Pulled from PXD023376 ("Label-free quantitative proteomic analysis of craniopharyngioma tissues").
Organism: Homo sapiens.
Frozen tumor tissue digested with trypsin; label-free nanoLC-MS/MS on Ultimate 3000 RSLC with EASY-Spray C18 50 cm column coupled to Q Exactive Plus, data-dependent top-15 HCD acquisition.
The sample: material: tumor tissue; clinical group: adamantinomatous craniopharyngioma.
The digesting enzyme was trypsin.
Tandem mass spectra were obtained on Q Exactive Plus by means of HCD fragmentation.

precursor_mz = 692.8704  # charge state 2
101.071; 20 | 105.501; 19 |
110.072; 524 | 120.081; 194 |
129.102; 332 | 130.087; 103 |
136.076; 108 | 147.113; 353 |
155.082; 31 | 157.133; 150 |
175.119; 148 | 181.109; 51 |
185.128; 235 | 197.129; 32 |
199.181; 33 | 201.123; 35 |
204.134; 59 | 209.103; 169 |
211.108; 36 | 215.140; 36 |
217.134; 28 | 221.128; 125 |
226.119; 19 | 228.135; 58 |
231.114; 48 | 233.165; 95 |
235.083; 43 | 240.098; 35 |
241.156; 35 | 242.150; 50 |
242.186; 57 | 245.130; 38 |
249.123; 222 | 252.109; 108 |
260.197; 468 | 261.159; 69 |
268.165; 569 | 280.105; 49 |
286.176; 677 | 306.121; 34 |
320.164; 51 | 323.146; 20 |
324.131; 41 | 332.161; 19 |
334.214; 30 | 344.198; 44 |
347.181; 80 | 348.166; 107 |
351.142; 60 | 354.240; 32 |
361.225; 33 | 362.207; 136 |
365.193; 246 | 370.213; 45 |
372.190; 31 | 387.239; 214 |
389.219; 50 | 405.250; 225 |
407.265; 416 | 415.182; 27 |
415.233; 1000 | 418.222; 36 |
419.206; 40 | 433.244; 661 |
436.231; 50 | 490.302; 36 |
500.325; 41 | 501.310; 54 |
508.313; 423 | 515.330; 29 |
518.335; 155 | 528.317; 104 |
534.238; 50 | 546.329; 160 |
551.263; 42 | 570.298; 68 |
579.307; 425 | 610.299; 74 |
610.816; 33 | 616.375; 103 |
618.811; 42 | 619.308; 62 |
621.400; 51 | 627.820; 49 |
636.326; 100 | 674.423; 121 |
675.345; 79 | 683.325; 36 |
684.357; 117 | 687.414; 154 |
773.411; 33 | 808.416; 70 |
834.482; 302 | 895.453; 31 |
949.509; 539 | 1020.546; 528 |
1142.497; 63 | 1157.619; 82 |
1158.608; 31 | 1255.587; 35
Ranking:
  INHADFATVQLR (99%)
Modifications: none
Cleavages seen: 9 of 11
Source protein: Laminin subunit alpha-2 (LAMA2, P24043)
Marked peaks: 949.509 [y8]; 1020.546 [y9]; 110.072 [imm. H]; 579.307 [y10++]; 834.482 [y7]; 365.193 [b3]; 120.081 [imm. F]; 687.414 [y6]; 175.119 [y1]; 684.357 [precursor-NH3++]; 348.166 [b3-NH3]; 616.375 [y5]; 636.326 [y11++]; 347.181 [b3-H2O]; 570.298 [y10-H2O++]; 228.135 [b2]; 436.231 [b4]; 627.820 [y11-NH3++]; 324.131 [internal HAD]; 419.206 [b4-NH3]; 418.222 [b4-H2O]; 211.108 [b2-NH3]; 515.330 [y4]; 323.146 [internal NHA]; 101.071 [imm. Q]